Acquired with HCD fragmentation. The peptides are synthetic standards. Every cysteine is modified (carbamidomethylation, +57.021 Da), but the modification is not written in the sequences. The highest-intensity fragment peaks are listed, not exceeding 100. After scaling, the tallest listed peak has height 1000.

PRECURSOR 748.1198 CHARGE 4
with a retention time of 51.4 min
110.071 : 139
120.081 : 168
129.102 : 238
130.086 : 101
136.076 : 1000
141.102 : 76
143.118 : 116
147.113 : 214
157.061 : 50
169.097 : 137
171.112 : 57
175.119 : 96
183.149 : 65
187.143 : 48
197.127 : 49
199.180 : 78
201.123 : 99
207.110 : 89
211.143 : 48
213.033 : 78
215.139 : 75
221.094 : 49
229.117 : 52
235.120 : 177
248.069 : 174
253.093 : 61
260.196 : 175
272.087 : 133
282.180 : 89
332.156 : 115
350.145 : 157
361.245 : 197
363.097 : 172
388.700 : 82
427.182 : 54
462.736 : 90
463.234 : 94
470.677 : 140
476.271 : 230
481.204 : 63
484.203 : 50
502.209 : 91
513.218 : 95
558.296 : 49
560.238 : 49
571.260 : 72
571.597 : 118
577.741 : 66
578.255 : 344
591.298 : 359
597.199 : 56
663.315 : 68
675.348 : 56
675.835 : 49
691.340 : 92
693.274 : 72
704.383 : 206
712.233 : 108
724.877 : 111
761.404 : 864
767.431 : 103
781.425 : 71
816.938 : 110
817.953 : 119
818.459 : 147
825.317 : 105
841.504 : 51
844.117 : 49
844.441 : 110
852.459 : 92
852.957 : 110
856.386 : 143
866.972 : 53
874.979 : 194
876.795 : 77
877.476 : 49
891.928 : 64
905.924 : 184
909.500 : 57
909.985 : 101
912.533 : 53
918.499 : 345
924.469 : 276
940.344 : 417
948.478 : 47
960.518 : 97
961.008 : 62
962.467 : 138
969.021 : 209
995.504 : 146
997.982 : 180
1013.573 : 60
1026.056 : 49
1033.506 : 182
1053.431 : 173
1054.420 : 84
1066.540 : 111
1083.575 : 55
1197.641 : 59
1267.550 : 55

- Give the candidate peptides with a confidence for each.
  {"SCDPHDLDITSNTVRVLAAYGLDDTLK": 0.99}

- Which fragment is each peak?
  147.11 [y1], 260.20 [y2], 361.25 [y3], 476.27 [y4], 591.30 [y5], 704.38 [y6], 761.40 [y7], 924.47 [y8], 462.74 [y8(2+)], 995.50 [y9], 1066.54 [y10], 767.43 [y14(2+)], 817.95 [y15(2+)], 874.98 [y16(2+)], 918.50 [y17(2+)], 969.02 [y18(2+)], 844.12 [y23(3+)], 248.07 [b2], 363.10 [b3], 712.23 [b6], 825.32 [b7], 940.34 [b8], 470.68 [b8(2+)], 1053.43 [b9], 577.74 [b10(2+)], 856.39 [b15(2+)], 571.26 [b15(3+)], 905.92 [b16(2+)], 962.47 [b17(2+)], 997.98 [b18(2+)], 1033.51 [b19(2+)], 129.10 [y1-H2O], 130.09 [y1-NH3], 909.50 [y17-H2O(2+)], 909.99 [y17-NH3(2+)], 143.12 [int(GL-CO)], 171.11 [int(GL)], 187.14 [int(IT-CO)], 197.13 [int(IT-H2O)], 201.12 [int(TV)], 215.14 [int(IT)], 221.09 [int(YG)], 229.12 [int(DL)], 235.12 [int(PH)], 253.09 [int(HD)], 350.15 [int(DPH)], 481.20 [int(HDLD)], 578.26 [int(PHDLD)], 691.34 [int(PHDLDI)], 110.07 [imm(H)], 136.08 [imm(Y)], 463.23 [y8(2+) isotope], 571.60 [b15(3+) isotope], 818.46 [y15(2+) isotope]